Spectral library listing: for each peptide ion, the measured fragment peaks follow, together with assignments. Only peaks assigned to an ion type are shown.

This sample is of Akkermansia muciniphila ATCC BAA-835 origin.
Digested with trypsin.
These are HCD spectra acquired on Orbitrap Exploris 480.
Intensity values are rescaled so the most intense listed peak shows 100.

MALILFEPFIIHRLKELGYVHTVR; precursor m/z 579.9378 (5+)
102.055/11 <imm. E>
104.053/23 <imm. M>
120.081/31 <imm. F>
157.133/5 <int(AL-CO)>
175.090/26 <a2+>
175.118/4 <y1+>
185.128/6 <int(AL)>
199.181/32 <int(LI-CO)>
203.085/32 <b2+>
217.134/11 <int(PF-CO)>
227.175/19 <int(LI)>
233.165/21 <int(LF-CO)>
245.129/13 <int(PF)>
249.124/10 <int(FE-CO)>
256.651/6 <y4++>
261.160/15 <int(LF)>
277.118/12 <int(FE)>
298.213/7 <int(ALI)>
316.169/26 <b3+>
358.212/7 <y3-NH3+>
375.236/6 <y3+>
390.203/5 <int(LFE)>
401.258/5 <a4+>
429.253/11 <b4+>
512.294/14 <y4+>
536.644/6 <y13+++>
542.334/6 <b5+>
574.338/13 <y14+++>
611.364/6 <y5+>
612.032/14 <y15+++>
661.056/14 <y16+++>
689.404/3 <b6+>
693.407/100 <y17+++>
735.933/5 <y12++>
736.424/15 <y18+++>
774.431/5 <y6+>
785.446/19 <y19+++>
804.462/17 <y13++>
823.144/13 <y20+++>
831.450/13 <y7+>
861.003/24 <y14++>
917.547/20 <y15++>
944.532/6 <y8+>
991.077/11 <y16++>
1039.611/30 <y17++>
1073.578/6 <y9+>
Match probability: 0.99

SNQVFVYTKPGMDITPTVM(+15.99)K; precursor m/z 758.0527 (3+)
101.071/62 <imm. Q>
120.081/18 <imm. F>
129.102/81 <y1-H2O+>
136.076/45 <imm. Y>
147.113/17 <y1+>
202.082/38 <b2+>
230.150/37 <y2-CH4SO+>
313.114/23 <b3-NH3+>
330.141/94 <b3+>
393.215/16 <y3+>
410.210/14 <int(FVY)>
412.183/16 <b4-NH3+>
429.208/36 <b4+>
511.254/16 <int(FVYT)>
591.318/23 <y5+>
603.300/18 <y11++>
667.346/17 <y12++>
717.873/16 <y13++>
799.405/39 <y14++>
841.423/63 <b15++>
848.939/30 <y15++>
890.477/21 <y16-CH4SO++>
922.472/53 <y16++>
972.005/17 <y17++>
1141.593/50 <y11-CH4SO+>
1205.593/100 <y11+>
Match probability: 0.85
Lower-ranked matches: SNQVFVYTKPGM(+15.99)DITPTVMK (0.10)

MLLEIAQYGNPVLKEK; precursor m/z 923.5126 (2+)
104.053/3 <imm. M>
129.102/9 <y1-H2O+>
147.112/5 <y1+>
215.139/5 <int(LE-CO)>
217.137/39 <a2+>
227.175/4 <int(LL)>
242.187/4 <int(LK)>
243.134/23 <int(LE)>
245.132/57 <b2+>
258.145/7 <y2-H2O+>
276.156/12 <y2+>
313.190/6 <int(IAQ)>
356.218/24 <int(LLE)>
358.216/34 <b3+>
386.241/3 <y3-H2O+>
404.250/25 <y3+>
427.257/5 <int(LEIA)>
438.306/5 <int(PVLK)>
459.264/17 <a4+>
487.258/69 <b4+>
517.335/20 <y4+>
572.347/10 <a5+>
600.344/14 <b5+>
623.839/8 <y11++>
643.383/3 <a6+>
671.378/11 <b6+>
680.385/13 <y12++>
735.898/5 <y13-H2O++>
744.909/12 <y13++>
799.441/7 <b7+>
801.448/25 <y14++>
827.501/8 <y7+>
857.985/6 <y15++>
884.520/47 <y8+>
914.506/4 <prec-H2O++>
914.997/11 <prec-NH3++>
962.502/7 <b8+>
1047.584/54 <y9+>
1133.567/4 <b10+>
1158.617/19 <y10-NH3+>
1175.643/36 <y10+>
1229.656/6 <y11-NH3+>
1246.679/100 <y11+>
1359.766/37 <y12+>
1488.811/21 <y13+>
1601.895/9 <y14+>
Match probability: 0.99